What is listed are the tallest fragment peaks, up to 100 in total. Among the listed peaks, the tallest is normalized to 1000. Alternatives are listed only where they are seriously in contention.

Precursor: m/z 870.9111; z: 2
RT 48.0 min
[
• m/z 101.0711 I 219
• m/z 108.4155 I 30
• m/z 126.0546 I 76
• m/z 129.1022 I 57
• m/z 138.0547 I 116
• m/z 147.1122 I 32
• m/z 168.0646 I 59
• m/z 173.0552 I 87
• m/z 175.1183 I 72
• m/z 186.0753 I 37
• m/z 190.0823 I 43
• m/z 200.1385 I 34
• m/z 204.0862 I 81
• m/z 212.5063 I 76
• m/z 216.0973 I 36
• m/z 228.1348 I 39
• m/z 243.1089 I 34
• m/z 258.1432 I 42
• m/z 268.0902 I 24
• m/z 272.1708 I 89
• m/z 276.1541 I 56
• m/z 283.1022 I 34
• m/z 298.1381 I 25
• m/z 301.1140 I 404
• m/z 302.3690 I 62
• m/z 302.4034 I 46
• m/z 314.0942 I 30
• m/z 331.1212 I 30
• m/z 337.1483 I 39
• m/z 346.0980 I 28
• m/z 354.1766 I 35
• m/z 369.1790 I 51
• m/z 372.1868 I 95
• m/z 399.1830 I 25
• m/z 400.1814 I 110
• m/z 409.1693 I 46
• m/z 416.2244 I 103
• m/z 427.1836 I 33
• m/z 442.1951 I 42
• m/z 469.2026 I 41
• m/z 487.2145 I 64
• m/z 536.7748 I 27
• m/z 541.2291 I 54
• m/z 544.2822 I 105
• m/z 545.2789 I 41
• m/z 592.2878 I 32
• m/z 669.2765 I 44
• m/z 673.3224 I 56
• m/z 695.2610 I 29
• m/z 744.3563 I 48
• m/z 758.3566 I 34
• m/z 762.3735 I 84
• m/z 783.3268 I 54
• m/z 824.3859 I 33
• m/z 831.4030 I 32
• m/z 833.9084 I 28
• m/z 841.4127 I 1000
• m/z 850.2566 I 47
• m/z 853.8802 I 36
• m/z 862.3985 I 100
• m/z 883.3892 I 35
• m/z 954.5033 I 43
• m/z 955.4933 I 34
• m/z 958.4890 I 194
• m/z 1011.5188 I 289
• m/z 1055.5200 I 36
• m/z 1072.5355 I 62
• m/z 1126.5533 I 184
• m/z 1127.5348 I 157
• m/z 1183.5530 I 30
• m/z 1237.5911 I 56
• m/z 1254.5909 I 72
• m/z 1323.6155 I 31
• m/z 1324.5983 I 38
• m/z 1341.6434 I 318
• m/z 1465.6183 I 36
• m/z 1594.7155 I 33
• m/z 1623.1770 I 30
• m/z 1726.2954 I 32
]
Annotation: 101.0711: imm Q, 173.0552: b2, 175.1183: y1, 200.1385: internal QV-28, 216.0973: internal SQ, 228.1348: internal QV, 272.1708: y2, 283.1022: b3-18, 298.1381: internal PAE, 301.1140: b3, 331.1212: internal SQN[Deamidated], 372.1868: a4, 400.1814: b4, 416.2244: y4, 469.2026: b5-18, 487.2145: b5, 544.2822: y5, 545.2789: y5 isotope, 673.3224: y6, 744.3563: y7, 824.3859: y8-17, 841.4127: y8, 862.3985: precursor-17^2+, 954.5033: y9, 955.4933: y9 isotope, 1011.5188: y10, 1126.5533: y11, 1254.5909: y12, 1323.6155: y13-18, 1324.5983: y13-17, 1341.6434: y13
Rank 1: GDQVSQN[Deamidated]GLPAEQGSPR
Probability: 0.90
Formula: C70H113N23O29
Theoretical neutral mass: 1739.8075 Da

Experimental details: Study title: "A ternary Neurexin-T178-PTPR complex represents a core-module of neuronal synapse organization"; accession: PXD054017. Species listed for the study: Mus musculus and Rattus norvegicus. Sample conditions: material: brain membrane fraction; treatment: none (input membranes); method: Q Exactive HF-X, HCD top25. The peptides result from digestion with trypsin. Fragmentation was carried out by HCD.